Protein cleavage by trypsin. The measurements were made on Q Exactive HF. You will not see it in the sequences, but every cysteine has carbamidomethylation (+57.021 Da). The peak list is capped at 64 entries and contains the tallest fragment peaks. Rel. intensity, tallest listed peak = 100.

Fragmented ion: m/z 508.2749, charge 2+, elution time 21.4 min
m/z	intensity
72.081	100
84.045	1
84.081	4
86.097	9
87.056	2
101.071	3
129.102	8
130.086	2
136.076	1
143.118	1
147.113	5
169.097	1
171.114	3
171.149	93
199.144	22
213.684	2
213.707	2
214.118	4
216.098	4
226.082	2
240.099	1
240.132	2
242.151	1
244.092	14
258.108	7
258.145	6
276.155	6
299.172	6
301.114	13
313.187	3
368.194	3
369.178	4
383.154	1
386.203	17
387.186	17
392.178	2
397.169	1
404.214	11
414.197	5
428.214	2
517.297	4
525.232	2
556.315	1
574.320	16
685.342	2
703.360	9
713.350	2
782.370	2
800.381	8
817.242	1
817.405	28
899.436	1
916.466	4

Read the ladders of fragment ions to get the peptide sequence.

Precursor m/z 508.2749, charge 2+, neutral mass 1014.535 Da.

y ladder, read from the C-terminal end, beginning with water plus a proton (19.018):
y1 147.113: +128.095 = K
y2 276.155: +129.042 = E
y3 404.214: +128.059 = Q
y4 517.297: +113.083 = L/I
y5 574.320: +57.023 = G
y6 703.360: +129.040 = E
y7 817.405: +114.045 = N
y8 916.466: +99.061 = V
From the last y ion to the whole peptide (MH+): 99.08 = V

For the b series, read from the N-terminus and start from a proton (1.007):
b2 199.144: +198.137 = perhaps V + V
b3 313.187: +114.043 = N

VVNEGIQEK, calculated mass 1014.535 Da, is the peptide that was matched. The steps do not tell L from I, so the letters chosen there are not shown by the ladders.

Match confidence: 0.99
Marked peaks:
  72.081 imm. V
  84.045 imm. E-H2O
  84.081 imm. K-NH3
  86.097 imm. L/I
  87.056 imm. N
  101.071 imm. Q
  129.102 y1-H2O
  130.086 y1-NH3
  143.118 int(GI-CO)
  147.113 y1
  171.114 int(GI)
  171.149 a2
  199.144 b2
  214.118 int(VN)
  216.098 int(NE-CO)
  226.082 int(NE-H2O)
  240.099 int(QE-H2O)
  242.151 int(IQ)
  244.092 int(NE)
  258.108 int(QE)
  258.145 y2-H2O
  276.155 y2
  299.172 int(GIQ)
  301.114 int(NEG)
  313.187 b3
  386.203 y3-H2O
  387.186 y3-NH3
  404.214 y3
  414.197 int(NEGI)
  428.214 int(EGIQ)
  517.297 y4
  574.320 y5
  703.360 y6
  800.381 y7-NH3
  817.405 y7
  916.466 y8